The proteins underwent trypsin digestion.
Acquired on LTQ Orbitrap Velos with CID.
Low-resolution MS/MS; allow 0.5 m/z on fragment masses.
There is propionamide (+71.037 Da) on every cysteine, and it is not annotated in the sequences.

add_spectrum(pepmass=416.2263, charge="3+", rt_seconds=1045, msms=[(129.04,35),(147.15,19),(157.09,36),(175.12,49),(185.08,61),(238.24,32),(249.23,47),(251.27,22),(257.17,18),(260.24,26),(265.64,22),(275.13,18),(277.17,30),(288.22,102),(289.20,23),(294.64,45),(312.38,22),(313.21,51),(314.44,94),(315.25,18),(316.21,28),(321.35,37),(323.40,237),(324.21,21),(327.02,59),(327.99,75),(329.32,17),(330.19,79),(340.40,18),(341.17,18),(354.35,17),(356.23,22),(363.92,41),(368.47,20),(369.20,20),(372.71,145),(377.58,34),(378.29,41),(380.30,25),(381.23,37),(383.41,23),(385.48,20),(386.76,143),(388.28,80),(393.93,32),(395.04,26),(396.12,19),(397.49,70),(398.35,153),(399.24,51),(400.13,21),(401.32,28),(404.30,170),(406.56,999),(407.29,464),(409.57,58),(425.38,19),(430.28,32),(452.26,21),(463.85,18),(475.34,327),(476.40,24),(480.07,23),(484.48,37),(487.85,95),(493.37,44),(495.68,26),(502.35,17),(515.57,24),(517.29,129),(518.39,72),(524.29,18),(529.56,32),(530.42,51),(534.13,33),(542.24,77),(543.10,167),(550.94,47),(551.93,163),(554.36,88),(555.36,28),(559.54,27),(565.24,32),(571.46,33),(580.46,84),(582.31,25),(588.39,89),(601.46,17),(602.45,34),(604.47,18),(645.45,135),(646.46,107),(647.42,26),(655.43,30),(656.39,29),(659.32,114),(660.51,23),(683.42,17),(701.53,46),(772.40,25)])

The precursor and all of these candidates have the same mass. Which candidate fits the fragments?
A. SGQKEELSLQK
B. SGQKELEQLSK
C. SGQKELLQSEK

Answer: A

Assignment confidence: firm
Identified fragments:
386.76: b7^2
388.28: y3
401.32: b4
475.34: y4
476.40: y4 isotope
487.85: y8^2
530.42: b5
551.93: y9^2
580.46: y10^2
588.39: y5
659.32: b6
660.51: b6 isotope
772.40: b7